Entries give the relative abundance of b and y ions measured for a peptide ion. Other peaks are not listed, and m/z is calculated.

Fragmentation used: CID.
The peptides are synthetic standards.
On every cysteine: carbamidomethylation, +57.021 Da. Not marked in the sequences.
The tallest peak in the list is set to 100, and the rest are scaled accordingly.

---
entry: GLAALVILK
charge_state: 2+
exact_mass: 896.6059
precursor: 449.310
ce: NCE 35
mz_values: [147.113,171.113,242.150,260.197,293.220,313.187,364.257,373.281,420.799,426.271,472.349,525.340,585.433,638.424,656.471,727.508,751.508]
intensity_values: [3,28,18,6,1,14,13,9,2,15,21,9,29,7,36,100,10]
label: ["y1","b2","b3","y2","y5(2+)","b4","y7(2+)","y3","y8(2+)","b5","y4","b6","y5","b7","y6","y7","b8"]

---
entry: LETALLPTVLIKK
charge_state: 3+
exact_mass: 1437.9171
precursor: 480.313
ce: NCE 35
mz_values: [138.108,147.113,243.134,251.192,275.208,300.726,344.182,351.250,388.292,399.776,415.219,456.318,501.376,512.860,528.303,548.379,598.902,641.387,663.424,701.492,738.440,798.545,839.487,911.629,938.556,1024.713,1051.640,1095.750,1164.724]
intensity_values: [1,1,25,1,1,1,2,1,2,13,1,3,2,6,1,10,100,1,15,1,1,7,1,1,1,1,1,1,1]
label: ["y2(2+)","y1","b2","y4(2+)","y2","y5(2+)","b3","y6(2+)","y3","y7(2+)","b4","y8(2+)","y4","y9(2+)","b5","y10(2+)","y11(2+)","b6","y12(2+)","y6","b7","y7","b8","y8","b9","y9","b10","y10","b11"]

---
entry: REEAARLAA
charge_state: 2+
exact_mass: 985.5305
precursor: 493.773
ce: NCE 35
mz_values: [161.092,243.619,251.161,274.176,279.138,286.151,351.201,357.188,413.730,415.194,430.277,449.249,486.231,501.314,557.268,572.352,701.394,713.369,826.453,830.437,897.490]
intensity_values: [7,1,1,2,2,14,1,100,23,41,4,44,72,8,24,61,39,1,1,39,1]
label: ["y2","b4(2+)","y5(2+)","y3","b5(2+)","b2","y7(2+)","b6(2+)","b7(2+)","b3","y4","b8(2+)","b4","y5","b5","y6","y7","b6","b7","y8","b8"]